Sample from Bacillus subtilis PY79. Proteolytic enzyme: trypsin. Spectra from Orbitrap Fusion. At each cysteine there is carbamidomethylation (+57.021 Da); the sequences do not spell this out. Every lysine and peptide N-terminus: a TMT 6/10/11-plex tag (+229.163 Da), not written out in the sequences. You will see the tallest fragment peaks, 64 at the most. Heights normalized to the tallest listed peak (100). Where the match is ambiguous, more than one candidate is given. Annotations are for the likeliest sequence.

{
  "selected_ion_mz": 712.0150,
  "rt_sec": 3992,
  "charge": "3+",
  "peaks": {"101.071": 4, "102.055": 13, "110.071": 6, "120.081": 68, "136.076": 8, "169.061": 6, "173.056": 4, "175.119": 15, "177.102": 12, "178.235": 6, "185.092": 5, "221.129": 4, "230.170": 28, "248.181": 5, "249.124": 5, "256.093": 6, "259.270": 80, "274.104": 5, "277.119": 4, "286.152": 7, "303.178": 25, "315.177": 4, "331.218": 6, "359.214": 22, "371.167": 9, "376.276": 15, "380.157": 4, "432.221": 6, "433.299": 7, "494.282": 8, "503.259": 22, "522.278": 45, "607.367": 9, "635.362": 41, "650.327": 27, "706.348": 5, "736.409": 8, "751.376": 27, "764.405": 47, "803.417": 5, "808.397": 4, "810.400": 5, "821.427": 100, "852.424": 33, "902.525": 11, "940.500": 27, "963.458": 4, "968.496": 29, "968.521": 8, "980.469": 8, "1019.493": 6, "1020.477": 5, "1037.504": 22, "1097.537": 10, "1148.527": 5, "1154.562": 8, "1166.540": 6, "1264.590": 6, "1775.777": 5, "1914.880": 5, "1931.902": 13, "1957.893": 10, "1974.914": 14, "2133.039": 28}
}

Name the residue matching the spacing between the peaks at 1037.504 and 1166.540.
That is a gap of 129.036, so it matches glutamate (E) (residue mass 129.043).

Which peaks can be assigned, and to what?
175.119 (y1 +R); 303.178 (y2 +Q); 432.221 (y3 +E); 503.259 (y4 +A); 650.327 (y5 +F); 751.376 (y6 +T); 852.424 (y7 +T); 1037.504 (y9 +GQ); 1166.540 (y10 +E); 359.214 (b1 +E); 522.278 (b2 +Y); 635.362 (b3 +L); 764.405 (b4 +E); 821.427 (b5 +G); 968.496 (b6 +F); 1097.537 (b7 +E); 1154.562 (b8 +G); 286.152 (y2-NH3); 963.458 (y8-NH3); 1019.493 (y9-H2O); 1020.477 (y9-NH3); 1148.527 (y10-H2O); 803.417 (b5-H2O); 331.218 (a1); 494.282 (a2); 607.367 (a3); 736.409 (a4); 940.500 (a6); 706.348 (p-NH3 3+); 221.129 (int(TF-CO)); 249.124 (int(TF)); 277.119 (int(FE)); 101.071 (imm(Q)); 102.055 (imm(E)); 120.081 (imm(F)); 136.076 (imm(Y)); 230.170 (tag ion)

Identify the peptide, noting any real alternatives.
  EYLEGFEGQTTFAEQR (99%)

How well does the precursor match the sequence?
Compared with the calculated m/z (712.0145), the error amounts to +0.7 ppm.

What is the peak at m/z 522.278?
m/z 522.278 is due to b2, that is, the first 2 residues (EY), charge 1+.

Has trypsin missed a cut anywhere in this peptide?
It has none.

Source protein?
Surfactin synthase subunit 3 (srfAC, Q08787), residues 204 to 219.